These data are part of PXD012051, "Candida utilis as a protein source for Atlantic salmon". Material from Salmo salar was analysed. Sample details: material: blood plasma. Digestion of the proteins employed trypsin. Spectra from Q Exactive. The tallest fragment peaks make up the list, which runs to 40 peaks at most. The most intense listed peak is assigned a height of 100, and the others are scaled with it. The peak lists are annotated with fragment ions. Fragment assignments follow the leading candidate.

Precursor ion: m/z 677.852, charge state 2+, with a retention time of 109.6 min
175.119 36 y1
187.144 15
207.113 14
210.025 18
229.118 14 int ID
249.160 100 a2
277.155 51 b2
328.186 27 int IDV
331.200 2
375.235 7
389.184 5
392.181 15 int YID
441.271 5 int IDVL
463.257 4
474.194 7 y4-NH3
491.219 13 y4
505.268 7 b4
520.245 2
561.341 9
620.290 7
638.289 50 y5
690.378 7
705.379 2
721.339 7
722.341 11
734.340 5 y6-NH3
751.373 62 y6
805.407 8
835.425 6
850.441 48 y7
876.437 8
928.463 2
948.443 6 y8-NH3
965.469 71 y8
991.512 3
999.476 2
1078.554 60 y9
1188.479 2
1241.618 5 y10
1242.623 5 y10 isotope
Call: LYIDVLFNSDR
ID confidence: near certain
Monoisotopic mass: 1353.6929 Da | Bond coverage: 8 of 10 | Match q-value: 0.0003 | Neutral mass: 1353.689 Da